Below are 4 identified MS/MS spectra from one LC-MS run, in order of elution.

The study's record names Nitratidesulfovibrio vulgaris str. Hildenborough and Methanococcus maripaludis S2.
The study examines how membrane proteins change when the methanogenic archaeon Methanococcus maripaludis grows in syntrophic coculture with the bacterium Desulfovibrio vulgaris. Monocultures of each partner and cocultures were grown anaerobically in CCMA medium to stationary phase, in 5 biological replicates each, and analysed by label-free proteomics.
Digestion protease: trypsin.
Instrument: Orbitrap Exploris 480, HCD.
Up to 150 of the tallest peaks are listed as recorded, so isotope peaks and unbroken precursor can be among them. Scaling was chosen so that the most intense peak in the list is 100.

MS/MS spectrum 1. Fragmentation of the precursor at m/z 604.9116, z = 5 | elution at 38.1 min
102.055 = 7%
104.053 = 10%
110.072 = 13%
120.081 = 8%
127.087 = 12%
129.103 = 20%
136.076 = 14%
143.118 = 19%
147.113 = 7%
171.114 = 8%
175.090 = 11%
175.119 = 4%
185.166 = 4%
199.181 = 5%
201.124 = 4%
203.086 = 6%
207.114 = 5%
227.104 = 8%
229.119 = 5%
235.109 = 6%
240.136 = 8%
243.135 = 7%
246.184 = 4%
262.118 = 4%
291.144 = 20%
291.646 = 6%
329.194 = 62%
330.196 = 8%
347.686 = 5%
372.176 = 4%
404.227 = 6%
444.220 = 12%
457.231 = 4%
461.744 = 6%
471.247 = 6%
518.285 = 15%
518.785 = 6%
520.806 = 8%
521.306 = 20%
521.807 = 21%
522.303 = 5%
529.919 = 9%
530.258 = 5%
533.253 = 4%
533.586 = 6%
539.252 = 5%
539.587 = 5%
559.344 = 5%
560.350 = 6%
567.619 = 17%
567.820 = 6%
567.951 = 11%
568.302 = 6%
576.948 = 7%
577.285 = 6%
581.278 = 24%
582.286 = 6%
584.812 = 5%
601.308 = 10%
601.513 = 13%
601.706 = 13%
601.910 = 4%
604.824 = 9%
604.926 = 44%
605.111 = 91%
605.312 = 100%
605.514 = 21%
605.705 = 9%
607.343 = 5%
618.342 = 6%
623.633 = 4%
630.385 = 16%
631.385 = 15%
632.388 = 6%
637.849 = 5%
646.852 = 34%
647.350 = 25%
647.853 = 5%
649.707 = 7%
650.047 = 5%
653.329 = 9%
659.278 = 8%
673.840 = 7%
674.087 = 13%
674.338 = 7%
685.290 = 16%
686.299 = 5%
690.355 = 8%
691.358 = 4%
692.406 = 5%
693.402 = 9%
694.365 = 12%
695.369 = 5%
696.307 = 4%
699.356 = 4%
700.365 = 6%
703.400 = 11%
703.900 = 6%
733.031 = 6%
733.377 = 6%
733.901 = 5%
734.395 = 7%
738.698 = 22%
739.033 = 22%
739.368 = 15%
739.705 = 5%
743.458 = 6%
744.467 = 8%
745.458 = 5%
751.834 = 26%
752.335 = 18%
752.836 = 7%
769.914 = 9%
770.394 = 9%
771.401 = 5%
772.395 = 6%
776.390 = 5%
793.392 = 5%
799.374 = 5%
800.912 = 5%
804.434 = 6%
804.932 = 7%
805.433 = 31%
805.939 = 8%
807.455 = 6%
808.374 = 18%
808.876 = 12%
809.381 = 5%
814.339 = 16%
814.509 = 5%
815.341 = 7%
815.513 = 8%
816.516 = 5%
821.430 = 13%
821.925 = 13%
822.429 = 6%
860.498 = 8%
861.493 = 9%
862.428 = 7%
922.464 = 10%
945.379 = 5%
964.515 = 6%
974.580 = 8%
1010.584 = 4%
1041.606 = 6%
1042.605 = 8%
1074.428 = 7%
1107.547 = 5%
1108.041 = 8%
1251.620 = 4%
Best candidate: YRSYDEMEKDGKILGTVIDILHDPGR
Conf.: firm, 99%
Chemical formula: C132H210N36O43S
Explained intensity: 42%
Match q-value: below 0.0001
From protein: Large ribosomal subunit protein uL2 (rpl2, Q6LX08)
Measured neutral mass: 3019.522 Da
Residues the ladder does not order: Y1-D5, K9-D10, G11-K12, P24-G25
Explained peaks:
175.119,y1
329.194,y3
444.220,y4
581.278,y5
291.144,y5++
694.365,y6
347.686,y6++
807.455,y7
404.227,y7++
461.744,y8++
518.285,y9++
567.820,y10++
618.342,y11++
646.852,y12++
703.400,y13++
649.707,y18+++
685.290,b5
814.339,b6
945.379,b7
1074.428,b8
659.278,b10++
751.834,b12++
808.374,b13++
539.252,b13+++
576.948,b14+++
1107.547,b19++
738.698,b19+++
776.390,b20+++
637.849,y12-H2O++
799.374,b13-H2O++
601.308,precursor-H2O^5
143.118,internal LG-CO
171.114,internal LG
201.124,internal TV
229.119,internal ID
102.055,imm E
104.053,imm M
110.072,imm H
136.076,imm Y
291.646,y5++ isotope
330.196,y3 isotope
518.785,y9++ isotope
539.587,b13+++ isotope
577.285,b14+++ isotope
582.286,y5 isotope
601.513,precursor-H2O^5 isotope
647.350,y12++ isotope
647.853,y12++ 2nd isotope
650.047,y18+++ isotope
686.299,b5 isotope
695.369,y6 isotope
703.900,y13++ isotope
739.033,b19+++ isotope
739.368,b19+++ 2nd isotope
739.705,b19+++ 3rd isotope
752.335,b12++ isotope
752.836,b12++ 2nd isotope
808.876,b13++ isotope
809.381,b13++ 2nd isotope
815.341,b6 isotope
1108.041,b19++ isotope
Apparently also in the isolation window: IEEVVEAPEAIALEVAK, 3+, precursor 604.01. Ions: y1 147.113, b2 243.135, b3 372.176, b4 471.247, y5 559.344, y6 630.385, b6 699.356, b7 770.394, y8 814.509

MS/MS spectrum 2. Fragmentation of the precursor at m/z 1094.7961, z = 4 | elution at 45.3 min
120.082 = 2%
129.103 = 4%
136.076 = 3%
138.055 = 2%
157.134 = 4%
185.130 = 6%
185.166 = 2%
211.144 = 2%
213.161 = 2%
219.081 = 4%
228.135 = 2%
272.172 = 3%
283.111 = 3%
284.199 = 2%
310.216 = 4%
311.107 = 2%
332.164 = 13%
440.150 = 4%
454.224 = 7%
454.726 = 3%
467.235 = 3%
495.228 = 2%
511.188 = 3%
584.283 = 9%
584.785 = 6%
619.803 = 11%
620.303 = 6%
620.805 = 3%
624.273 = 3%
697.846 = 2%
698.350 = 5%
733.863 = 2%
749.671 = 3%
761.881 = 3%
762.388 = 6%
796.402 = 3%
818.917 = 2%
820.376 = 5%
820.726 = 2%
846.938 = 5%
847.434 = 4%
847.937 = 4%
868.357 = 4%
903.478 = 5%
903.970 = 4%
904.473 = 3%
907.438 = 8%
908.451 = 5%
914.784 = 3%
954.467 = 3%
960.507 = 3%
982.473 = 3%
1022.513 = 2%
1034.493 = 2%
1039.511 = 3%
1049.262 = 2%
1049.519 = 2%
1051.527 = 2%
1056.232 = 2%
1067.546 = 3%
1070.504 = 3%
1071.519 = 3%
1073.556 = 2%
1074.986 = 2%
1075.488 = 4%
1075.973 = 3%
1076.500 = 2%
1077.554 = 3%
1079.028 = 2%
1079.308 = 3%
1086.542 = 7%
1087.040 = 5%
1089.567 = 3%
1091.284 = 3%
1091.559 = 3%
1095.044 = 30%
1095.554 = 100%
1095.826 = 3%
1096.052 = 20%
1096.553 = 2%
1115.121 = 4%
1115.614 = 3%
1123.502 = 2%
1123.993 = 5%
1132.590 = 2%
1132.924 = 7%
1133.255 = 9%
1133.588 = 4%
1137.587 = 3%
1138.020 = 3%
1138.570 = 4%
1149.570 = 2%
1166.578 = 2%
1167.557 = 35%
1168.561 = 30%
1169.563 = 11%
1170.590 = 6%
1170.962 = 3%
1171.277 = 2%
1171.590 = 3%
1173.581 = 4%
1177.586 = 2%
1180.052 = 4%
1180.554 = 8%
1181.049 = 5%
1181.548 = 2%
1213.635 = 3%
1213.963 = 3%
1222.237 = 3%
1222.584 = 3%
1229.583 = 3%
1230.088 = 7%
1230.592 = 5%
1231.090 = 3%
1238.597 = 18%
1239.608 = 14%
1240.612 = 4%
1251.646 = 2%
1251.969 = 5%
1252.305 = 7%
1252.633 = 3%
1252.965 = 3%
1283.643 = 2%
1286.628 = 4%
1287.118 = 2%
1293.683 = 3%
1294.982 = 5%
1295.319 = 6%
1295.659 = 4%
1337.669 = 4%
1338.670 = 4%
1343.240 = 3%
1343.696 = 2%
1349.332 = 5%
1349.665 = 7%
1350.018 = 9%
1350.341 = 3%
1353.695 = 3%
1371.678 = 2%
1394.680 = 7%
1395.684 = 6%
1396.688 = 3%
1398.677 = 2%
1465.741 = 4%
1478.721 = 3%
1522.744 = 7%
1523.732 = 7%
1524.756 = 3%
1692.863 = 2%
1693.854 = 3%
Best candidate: IAM[Oxidation]YEDEITEENTHVEIDPLVILGIGAGVAPYPEHNSAPR
Conf.: good, 90%
Chemical formula: C193H299N49O65S
Explained intensity: 49%
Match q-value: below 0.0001
From protein: DNA-directed RNA polymerase subunit beta (rpoB1, Q6LXI9)
Measured neutral mass: 4375.155 Da
Residues the ladder does not order: I1-A2, D6-E7, T9-D18, G24-I25, P33-A38, P39-R40
Explained peaks:
272.172,y2
907.438,y8
454.224,y8++
1070.504,y9
1167.557,y10
584.283,y10++
1238.597,y11
619.803,y11++
1337.669,y12
1394.680,y13
697.846,y13++
1465.741,y14
1522.744,y15
761.881,y15++
1692.863,y17
846.938,y17++
903.478,y18++
1132.590,y32+++
1251.646,y35+++
185.130,b2
332.164,b3
495.228,b4
624.273,b5
868.357,b7
1074.986,b18++
1123.502,b19++
1180.052,b20++
1229.583,b21++
1149.570,y10-H2O
157.134,a2
467.235,a4
185.166,internal LV-CO
211.144,internal PL
213.161,internal LV
219.081,internal AM[Oxidation]
228.135,internal GIG
283.111,internal M[Oxidation]Y-CO
284.199,internal ILG
310.216,internal PLV
311.107,internal M[Oxidation]Y
440.150,internal M[Oxidation]YE
511.188,internal AM[Oxidation]YE
136.076,imm Y
454.726,y8++ isotope
584.785,y10++ isotope
620.303,y11++ isotope
620.805,y11++ 2nd isotope
762.388,y15++ isotope
847.434,y17++ isotope
847.937,y17++ 2nd isotope
1075.488,b18++ isotope
1132.924,y32+++ isotope
1133.255,y32+++ 2nd isotope
1133.588,y32+++ 3rd isotope
1168.561,y10 isotope
1169.563,y10 2nd isotope
1180.554,b20++ isotope
1181.049,b20++ 2nd isotope
1181.548,b20++ 3rd isotope
1230.088,b21++ isotope
1230.592,b21++ 2nd isotope
1231.090,b21++ 3rd isotope
1239.608,y11 isotope
1240.612,y11 2nd isotope
1251.969,y35+++ isotope
1252.305,y35+++ 2nd isotope
1252.633,y35+++ 3rd isotope
1338.670,y12 isotope
1395.684,y13 isotope
1396.688,y13 2nd isotope
1693.854,y17 isotope

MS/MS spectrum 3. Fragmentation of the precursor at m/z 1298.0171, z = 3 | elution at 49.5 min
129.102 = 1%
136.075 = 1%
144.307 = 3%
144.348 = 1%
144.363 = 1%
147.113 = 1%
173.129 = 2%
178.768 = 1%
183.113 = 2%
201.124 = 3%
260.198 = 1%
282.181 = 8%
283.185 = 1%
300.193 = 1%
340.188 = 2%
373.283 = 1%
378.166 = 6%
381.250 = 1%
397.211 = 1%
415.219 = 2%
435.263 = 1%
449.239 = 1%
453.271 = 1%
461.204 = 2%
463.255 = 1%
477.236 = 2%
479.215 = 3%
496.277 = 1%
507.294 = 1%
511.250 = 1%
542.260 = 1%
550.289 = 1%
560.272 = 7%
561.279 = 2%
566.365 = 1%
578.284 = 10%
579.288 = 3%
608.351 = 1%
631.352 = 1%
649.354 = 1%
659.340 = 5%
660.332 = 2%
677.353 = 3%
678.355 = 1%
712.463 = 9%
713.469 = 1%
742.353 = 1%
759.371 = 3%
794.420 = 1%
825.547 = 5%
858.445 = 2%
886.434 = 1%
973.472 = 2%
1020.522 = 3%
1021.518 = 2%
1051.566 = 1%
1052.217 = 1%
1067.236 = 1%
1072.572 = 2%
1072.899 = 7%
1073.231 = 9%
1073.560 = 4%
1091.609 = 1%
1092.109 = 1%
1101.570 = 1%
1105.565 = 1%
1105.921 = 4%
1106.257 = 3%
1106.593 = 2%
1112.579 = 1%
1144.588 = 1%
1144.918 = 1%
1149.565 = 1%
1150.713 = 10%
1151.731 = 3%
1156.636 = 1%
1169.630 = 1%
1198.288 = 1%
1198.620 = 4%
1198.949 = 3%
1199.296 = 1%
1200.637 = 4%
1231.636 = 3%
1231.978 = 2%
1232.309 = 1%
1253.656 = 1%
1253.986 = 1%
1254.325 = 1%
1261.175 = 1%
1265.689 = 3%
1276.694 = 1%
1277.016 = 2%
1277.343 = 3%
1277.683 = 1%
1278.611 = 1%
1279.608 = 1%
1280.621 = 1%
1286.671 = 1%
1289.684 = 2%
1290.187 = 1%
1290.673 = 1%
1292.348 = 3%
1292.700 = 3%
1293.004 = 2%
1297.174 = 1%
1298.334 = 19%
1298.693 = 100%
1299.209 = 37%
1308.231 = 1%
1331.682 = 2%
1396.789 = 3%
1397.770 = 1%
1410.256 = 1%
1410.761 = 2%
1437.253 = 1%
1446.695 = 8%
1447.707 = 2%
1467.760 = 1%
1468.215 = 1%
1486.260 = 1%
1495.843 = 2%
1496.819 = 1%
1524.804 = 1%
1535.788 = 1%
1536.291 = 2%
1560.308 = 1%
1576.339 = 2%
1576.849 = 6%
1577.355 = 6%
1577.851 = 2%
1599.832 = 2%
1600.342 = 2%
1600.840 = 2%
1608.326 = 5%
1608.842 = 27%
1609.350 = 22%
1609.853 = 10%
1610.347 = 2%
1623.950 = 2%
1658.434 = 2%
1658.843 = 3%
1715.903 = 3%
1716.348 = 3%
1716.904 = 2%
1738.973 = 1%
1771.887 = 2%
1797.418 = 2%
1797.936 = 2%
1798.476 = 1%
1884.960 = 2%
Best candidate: VTVYDVPANDLIAKLAEKLKEM[Oxidation]GVEEPEWTNFVK
Conf.: good, 90%
Chemical formula: C177H279N41O55S
Explained intensity: 20%
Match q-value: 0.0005
From protein: Small ribosomal subunit protein eS19 (rps19e, Q6M0W2)
Measured neutral mass: 3891.029 Da
Residues the ladder does not order: V1-T2, P7-A13, K14-K20, E21-V24, P27-E28, N31-V33
Explained peaks:
147.113,y1
507.294,y4
608.351,y5
794.420,y6
1020.522,y8
1149.565,y9
1278.611,y10
1261.175,y21++
1608.326,y28++
1198.288,y31+++
201.124,b2
300.193,b3
463.255,b4
578.284,b5
677.353,b6
1091.609,b20++
129.102,y1-H2O
1576.339,y28-CH4SO++
1599.832,y28-NH3++
183.113,b2-H2O
282.181,b3-H2O
560.272,b5-H2O
659.340,b6-H2O
173.129,a2
435.263,a4
550.289,a5
649.354,a6
1292.348,precursor-NH3+++
378.166,internal VYD
477.236,internal VYDV
479.215,internal TVYD
511.250,internal PANDL
136.075,imm Y
283.185,b3-H2O isotope
561.279,b5-H2O isotope
579.288,b5 isotope
678.355,b6 isotope
1021.518,y8 isotope
1092.109,b20++ isotope
1198.620,y31+++ isotope
1198.949,y31+++ 2nd isotope
1279.608,y10 isotope
1280.621,y10 2nd isotope
1600.342,y28-NH3++ isotope
1600.840,y28-NH3++ 2nd isotope
Apparently also in the isolation window: TAIEMNVVDKVMDPIDIPLEIIK, 2+, precursor 1298.71. Ions: y2 260.198, y3 373.283, b4 415.219, y6 712.463, b7 759.371, y7 825.547, b8 858.445, b9 973.472, b10 1101.570, y10 1150.713, b11 1200.637, b12 1331.682, y12 1396.789, b13 1446.695, y13 1495.843, y14 1623.950, y15 1738.973, b17 1884.960

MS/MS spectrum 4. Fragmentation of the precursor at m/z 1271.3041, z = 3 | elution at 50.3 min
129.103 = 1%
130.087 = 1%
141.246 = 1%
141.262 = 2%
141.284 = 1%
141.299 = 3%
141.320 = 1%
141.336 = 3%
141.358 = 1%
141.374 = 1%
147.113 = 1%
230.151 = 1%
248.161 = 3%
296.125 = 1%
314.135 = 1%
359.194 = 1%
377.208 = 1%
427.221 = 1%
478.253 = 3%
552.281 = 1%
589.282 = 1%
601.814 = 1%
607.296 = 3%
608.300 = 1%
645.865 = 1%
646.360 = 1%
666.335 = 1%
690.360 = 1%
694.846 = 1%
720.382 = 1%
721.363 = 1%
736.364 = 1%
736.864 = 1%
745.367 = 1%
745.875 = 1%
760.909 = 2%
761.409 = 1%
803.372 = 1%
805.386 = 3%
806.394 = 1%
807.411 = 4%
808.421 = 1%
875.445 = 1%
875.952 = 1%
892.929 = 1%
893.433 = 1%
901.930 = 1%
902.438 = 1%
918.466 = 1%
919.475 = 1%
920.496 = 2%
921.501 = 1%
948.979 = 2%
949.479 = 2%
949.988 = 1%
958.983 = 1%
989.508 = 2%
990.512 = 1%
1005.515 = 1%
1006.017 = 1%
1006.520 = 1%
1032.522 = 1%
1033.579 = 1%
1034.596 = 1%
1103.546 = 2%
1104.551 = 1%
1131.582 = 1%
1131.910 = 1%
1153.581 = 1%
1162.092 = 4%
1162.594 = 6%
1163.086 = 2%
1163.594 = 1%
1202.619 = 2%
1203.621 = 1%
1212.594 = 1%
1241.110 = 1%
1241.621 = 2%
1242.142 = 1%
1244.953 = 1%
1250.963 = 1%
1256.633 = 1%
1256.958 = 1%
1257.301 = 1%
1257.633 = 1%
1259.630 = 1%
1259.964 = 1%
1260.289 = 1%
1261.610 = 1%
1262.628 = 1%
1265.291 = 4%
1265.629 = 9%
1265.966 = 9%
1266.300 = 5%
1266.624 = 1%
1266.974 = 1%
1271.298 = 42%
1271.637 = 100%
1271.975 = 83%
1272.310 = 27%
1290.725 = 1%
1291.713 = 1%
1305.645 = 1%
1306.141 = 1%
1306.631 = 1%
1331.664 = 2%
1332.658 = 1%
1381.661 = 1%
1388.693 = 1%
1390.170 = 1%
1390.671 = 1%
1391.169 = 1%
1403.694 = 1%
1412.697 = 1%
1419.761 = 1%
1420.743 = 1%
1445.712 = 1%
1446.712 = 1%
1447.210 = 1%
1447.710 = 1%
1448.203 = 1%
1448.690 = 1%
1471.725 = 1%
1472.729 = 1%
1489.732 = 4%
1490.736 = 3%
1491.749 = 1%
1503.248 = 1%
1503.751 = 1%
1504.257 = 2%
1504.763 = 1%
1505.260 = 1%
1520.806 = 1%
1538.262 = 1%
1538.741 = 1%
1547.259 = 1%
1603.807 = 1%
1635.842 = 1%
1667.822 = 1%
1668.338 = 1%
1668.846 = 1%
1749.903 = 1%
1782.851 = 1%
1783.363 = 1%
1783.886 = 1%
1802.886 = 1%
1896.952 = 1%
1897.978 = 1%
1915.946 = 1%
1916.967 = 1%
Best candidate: SGFERLDIANVEGTPSEIFNDTEKELLSIETETK
Conf.: firm, 99%
Chemical formula: C165H263N41O62
Explained intensity: 92%
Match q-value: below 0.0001
From protein: A-type ATP synthase subunit I (atpI, Q6LYF2)
Measured neutral mass: 3810.890 Da
Residues the ladder does not order: S1-L6, P15-E17, K24-E25
Explained peaks:
147.113,y1
248.161,y2
377.208,y3
478.253,y4
607.296,y5
720.382,y6
807.411,y7
920.496,y8
1033.579,y9
1290.725,y11
645.865,y11++
1419.761,y12
1520.806,y13
760.909,y13++
1635.842,y14
1749.903,y15
875.445,y15++
1896.952,y16
948.979,y16++
1005.515,y17++
1162.092,y20++
1212.594,y21++
1241.110,y22++
1305.645,y23++
690.360,b6
805.386,b7
918.466,b8
989.508,b9
1103.546,b10
552.281,b10++
1202.619,b11
601.814,b11++
1331.664,b12
666.335,b12++
1388.693,b13
694.846,b13++
1489.732,b14
745.367,b14++
1802.886,b17
901.930,b17++
1915.946,b18
1261.610,b23++
1390.170,b25++
1446.712,b26++
1503.248,b27++
1667.822,b30++
1782.851,b32++
129.103,y1-H2O
130.087,y1-NH3
230.151,y2-H2O
359.194,y3-H2O
589.282,y5-H2O
1153.581,y20-NH3++
1403.694,y25-NH3++
1471.725,b14-H2O
736.364,b14-H2O++
736.864,b14-NH3++
892.929,b17-H2O++
1381.661,b25-NH3++
1538.262,b28-NH3++
1265.291,precursor-H2O+++
1271.298,precursor+++
296.125,internal PSE-H2O
314.135,internal PSE
427.221,internal PSEI
608.300,y5 isotope
745.875,b14++ isotope
761.409,y13++ isotope
806.394,b7 isotope
808.421,y7 isotope
875.952,y15++ isotope
893.433,b17-H2O++ isotope
902.438,b17++ isotope
919.475,b8 isotope
921.501,y8 isotope
949.479,y16++ isotope
949.988,y16++ 2nd isotope
990.512,b9 isotope
1006.017,y17++ isotope
1006.520,y17++ 2nd isotope
1104.551,b10 isotope
1162.594,y20++ isotope
1163.086,y20++ 2nd isotope
1163.594,y20++ 3rd isotope
1203.621,b11 isotope
1241.621,y22++ isotope
1265.629,precursor-H2O+++ isotope
1265.966,precursor-H2O+++ 2nd isotope
1266.300,precursor-H2O+++ 3rd isotope
1271.637,precursor+++ isotope
1271.975,precursor+++ 2nd isotope
1272.310,precursor+++ 3rd isotope
1306.141,y23++ isotope
1332.658,b12 isotope
1390.671,b25++ isotope
1391.169,b25++ 2nd isotope
1447.210,b26++ isotope
1447.710,b26++ 2nd isotope
1448.203,b26++ 3rd isotope
1472.729,b14-H2O isotope
1490.736,b14 isotope
1491.749,b14 2nd isotope
1503.751,b27++ isotope
1504.257,b27++ 2nd isotope
1504.763,b27++ 3rd isotope
1668.338,b30++ isotope
1668.846,b30++ 2nd isotope
1783.363,b32++ isotope